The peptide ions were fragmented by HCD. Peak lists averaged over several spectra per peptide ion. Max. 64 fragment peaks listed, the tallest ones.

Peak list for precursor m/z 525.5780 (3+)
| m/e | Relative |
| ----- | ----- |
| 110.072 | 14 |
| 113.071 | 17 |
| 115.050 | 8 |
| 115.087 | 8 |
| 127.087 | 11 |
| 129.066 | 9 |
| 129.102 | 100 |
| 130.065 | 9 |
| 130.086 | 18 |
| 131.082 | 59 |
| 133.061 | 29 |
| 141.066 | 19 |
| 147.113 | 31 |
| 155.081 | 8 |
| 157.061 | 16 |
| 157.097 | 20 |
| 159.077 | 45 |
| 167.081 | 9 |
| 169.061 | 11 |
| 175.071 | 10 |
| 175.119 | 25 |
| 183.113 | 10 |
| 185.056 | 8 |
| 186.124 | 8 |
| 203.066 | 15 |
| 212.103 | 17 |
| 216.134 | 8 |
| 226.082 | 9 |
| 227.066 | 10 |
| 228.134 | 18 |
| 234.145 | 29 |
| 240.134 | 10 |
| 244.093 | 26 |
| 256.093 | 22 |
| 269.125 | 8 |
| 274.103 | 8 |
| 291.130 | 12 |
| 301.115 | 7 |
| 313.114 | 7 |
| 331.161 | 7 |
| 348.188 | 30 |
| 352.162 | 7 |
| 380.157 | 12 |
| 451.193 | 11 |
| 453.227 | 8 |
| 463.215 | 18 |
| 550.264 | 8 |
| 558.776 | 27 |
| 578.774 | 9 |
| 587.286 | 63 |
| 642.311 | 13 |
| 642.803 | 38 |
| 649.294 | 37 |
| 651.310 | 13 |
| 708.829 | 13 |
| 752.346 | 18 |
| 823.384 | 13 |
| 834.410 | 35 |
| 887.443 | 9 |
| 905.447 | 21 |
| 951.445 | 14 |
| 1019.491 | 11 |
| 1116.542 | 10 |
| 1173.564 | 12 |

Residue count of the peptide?
It has 15 residues.

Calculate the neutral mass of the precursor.
The expression (m/z − 1.00728) × 3 evaluates to 1573.712 Da.

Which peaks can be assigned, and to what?
internal GP-CO 127.087, internal AG 129.066, y1-H2O 129.102, y1-NH3 130.086, a2 131.082, b2-H2O 141.066, y1 147.113, internal GP 155.081, b2 159.077, internal SD-CO 175.071, internal SD-H2O 185.056, internal GK 186.124, internal SD 203.066, internal PN 212.103, y2-H2O 216.134, y2 234.145, internal DQ 244.093, b3-H2O 256.093, internal GPN 269.125, b3 274.103, internal DQG 301.115, y3-NH3 331.161, y3 348.188, y8 2+ 453.227, y4 463.215, y10-NH3 2+ 550.264, y10 2+ 558.776, y11-NH3 2+ 578.774, y11 2+ 587.286, y12-H2O 2+ 642.311, y12-NH3 2+ 642.803, y5 649.294, y12 2+ 651.310, y13 2+ 708.829, y14 2+ 752.346, y7 834.410, y8-H2O 887.443, y8 905.447, y9 1019.491, y10 1116.542, y11 1173.564

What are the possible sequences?
ASDQGPNAGKWDNSK (99%)

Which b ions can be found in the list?
b2 and b3.